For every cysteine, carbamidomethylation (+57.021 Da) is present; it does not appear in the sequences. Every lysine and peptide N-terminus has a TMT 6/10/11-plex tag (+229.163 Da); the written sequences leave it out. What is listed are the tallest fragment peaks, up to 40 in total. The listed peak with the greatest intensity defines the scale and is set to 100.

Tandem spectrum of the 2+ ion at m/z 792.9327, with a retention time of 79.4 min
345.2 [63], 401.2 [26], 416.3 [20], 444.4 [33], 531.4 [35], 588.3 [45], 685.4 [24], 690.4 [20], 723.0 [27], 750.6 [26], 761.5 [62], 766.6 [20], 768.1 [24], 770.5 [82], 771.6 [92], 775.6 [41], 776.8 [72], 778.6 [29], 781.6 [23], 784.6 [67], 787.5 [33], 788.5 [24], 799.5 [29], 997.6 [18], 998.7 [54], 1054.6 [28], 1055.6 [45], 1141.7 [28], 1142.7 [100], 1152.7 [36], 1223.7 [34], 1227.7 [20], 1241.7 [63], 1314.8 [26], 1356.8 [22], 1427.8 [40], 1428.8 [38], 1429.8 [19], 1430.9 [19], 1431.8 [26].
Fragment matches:
m/z 690.4: y6+
m/z 787.5: y7+
m/z 997.6: y9+
m/z 1054.6: y10+
m/z 1141.7: y11+
m/z 345.2: b1+
m/z 444.4: b2+
m/z 531.4: b3+
m/z 588.3: b4+
m/z 685.4: b5+
m/z 1223.7: y12-NH3+
m/z 416.3: a2+
Assignment: DVSGPLPPAYSPR (near certain, 99%)
Modified residues: only the fixed ones; Molecular formula: C69[13C]4H114N17[15N]O21; Precursor error: -0.1 ppm; Measured neutral mass: 1583.851 Da; Order not fixed by the main ion series: P8-R13

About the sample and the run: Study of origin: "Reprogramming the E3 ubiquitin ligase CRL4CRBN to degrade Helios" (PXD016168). Sample species: Homo sapiens. Sample conditions: run type: fraction series; strain: Jurkat; material: cells; health: T-cell acute lymphoblastic leukemia cell line; time: 4 hours; tmt channels: vehicle (DMSO) x3, ALV1 1 µM, ALV2 1 µM; fraction: 20. Peptides were generated by digestion with trypsin. Fragment spectra were generated by CID and measured on Orbitrap Fusion Lumos. Expect fragment mass errors of up to 0.5 m/z.